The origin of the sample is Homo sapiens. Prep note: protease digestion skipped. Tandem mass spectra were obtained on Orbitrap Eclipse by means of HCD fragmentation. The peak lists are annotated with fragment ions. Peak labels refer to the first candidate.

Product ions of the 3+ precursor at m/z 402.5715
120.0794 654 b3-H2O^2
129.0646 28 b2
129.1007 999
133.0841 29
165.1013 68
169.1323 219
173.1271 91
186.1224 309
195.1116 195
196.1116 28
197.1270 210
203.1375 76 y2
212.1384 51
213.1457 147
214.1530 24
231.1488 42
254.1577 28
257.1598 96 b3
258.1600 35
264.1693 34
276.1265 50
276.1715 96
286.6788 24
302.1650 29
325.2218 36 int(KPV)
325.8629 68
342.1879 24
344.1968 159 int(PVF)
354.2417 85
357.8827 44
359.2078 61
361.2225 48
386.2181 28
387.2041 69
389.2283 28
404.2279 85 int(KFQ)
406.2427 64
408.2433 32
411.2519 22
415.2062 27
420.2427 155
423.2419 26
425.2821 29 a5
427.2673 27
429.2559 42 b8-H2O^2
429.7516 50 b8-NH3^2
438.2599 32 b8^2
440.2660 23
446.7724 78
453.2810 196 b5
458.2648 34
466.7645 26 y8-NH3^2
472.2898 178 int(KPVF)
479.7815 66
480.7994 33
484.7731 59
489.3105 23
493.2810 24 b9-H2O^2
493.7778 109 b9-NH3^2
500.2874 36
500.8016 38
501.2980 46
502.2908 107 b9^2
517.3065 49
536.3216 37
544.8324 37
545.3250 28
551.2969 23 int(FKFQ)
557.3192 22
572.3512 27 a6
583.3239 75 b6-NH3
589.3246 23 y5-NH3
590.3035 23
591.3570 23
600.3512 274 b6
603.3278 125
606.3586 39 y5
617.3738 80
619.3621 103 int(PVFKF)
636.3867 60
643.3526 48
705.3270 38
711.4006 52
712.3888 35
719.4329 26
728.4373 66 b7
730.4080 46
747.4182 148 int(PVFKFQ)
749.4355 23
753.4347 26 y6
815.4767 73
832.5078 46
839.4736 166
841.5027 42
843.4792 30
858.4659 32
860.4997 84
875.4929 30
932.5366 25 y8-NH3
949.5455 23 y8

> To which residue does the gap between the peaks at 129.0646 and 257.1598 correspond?
The residue mass of lysine (K) is 128.0950, which matches the gap of 128.0952.

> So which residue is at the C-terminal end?
Alanine [A].

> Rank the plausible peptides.
AGKPVFKFQLA [0.99]

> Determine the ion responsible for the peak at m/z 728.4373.
The peak at m/z 728.4373 belongs to b7, i.e. the first 7 residues (AGKPVFK), charge 1+.

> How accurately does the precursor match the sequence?
The mass error is -3.4 ppm, as the calculated m/z is 402.5729.

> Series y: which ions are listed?
y2, y5, y6 and y8.

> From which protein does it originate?
Secretoglobin family 1D member 1 (SCGB1D1, O95968), residues 37 to 47.